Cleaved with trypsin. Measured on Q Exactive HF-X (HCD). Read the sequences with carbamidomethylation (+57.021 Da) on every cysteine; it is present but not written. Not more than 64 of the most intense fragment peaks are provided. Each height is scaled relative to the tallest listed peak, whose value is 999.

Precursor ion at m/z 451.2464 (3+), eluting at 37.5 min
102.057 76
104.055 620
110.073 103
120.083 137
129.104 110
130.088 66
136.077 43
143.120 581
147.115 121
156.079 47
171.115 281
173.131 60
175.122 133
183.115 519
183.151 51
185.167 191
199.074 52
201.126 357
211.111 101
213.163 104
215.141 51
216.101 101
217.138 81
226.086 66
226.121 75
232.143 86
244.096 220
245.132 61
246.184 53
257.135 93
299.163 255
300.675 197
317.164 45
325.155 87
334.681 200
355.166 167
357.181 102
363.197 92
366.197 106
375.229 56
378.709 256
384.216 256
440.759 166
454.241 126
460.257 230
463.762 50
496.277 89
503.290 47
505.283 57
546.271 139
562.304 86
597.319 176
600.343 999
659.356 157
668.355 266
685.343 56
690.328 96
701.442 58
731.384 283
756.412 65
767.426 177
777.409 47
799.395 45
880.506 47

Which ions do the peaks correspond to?
175.122: y1 | 460.257: y4 | 597.319: y5 | 299.163: y5^2+ | 668.355: y6 | 334.681: y6^2+ | 767.426: y7 | 384.216: y7^2+ | 880.506: y8 | 440.759: y8^2+ | 505.283: y9^2+ | 562.304: y10^2+ | 496.277: y9-H2O^2+ | 211.111: b2-H2O | 325.155: b3-H2O | 102.057: a1 | 201.126: a2 | 357.181: NEI internal | 110.073: H immonium

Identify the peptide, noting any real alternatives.
EVNEIVAHGIDR (good)

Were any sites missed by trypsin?
Zero missed sites.

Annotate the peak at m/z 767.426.
What appears at m/z 767.426 is y7, namely the last 7 residues (VAHGIDR), charge 1+.

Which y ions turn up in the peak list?
y1, y4, y5, y6, y7, y8, y9 and y10.

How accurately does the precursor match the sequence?
The expected m/z is 451.2370, making the error +20.8 ppm.